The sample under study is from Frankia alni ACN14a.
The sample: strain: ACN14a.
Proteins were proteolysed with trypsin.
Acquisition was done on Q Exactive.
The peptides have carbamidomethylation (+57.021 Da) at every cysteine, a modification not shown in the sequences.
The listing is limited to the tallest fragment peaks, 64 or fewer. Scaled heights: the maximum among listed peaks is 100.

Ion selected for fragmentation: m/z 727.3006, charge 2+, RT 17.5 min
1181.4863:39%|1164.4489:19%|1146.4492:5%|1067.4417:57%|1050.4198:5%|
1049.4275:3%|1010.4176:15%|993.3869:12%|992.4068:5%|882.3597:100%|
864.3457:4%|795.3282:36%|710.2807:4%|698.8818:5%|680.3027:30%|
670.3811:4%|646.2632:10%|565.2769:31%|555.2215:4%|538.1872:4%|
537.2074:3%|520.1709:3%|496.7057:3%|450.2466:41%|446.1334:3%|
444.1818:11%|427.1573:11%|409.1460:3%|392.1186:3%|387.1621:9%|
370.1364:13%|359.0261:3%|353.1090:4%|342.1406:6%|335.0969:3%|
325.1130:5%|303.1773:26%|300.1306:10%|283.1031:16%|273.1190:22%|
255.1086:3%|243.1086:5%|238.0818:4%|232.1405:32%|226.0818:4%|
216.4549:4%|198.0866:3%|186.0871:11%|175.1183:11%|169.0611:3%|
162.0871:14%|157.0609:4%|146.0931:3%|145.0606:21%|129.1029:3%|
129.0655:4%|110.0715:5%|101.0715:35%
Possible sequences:
1. SGQNGQSDDDFAGR	secure, 99%
Mods: none | Molecular formula: C56H84N20O26 | Monoisotopic mass: 1452.5866 Da | Share of listed intensity explained: 84% | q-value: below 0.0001 | Protein: Transcription termination factor Rho (rho, Q0RD98) | Protein positions: 370-383 | Protein's organism: Frankia alni | Order not fixed by the main ion series: S1-G2
Peaks accounted for: 101.0715 immonium Q; 129.0655 internal AG; 145.0606 b2; 175.1183 y1; 186.0871 internal GQ; 232.1405 y2; 243.1086 internal QN; 255.1086 b3-H2O; 273.1190 b3; 300.1306 internal GQN; 303.1773 y3; 370.1364 b4-NH3; 387.1621 b4; 427.1573 b5-NH3; 444.1818 b5; 450.2466 y4; 496.7057 y9-H2O^2+; 555.2215 b6-NH3; 565.2769 y5; 646.2632 y12-H2O^2+; 680.3027 y6; 795.3282 y7; 864.3457 y8-H2O; 882.3597 y8; 992.4068 y9-H2O; 993.3869 y9-NH3; 1010.4176 y9; 1049.4275 y10-H2O; 1050.4198 y10-NH3; 1067.4417 y10; 1164.4489 y11-NH3; 1181.4863 y11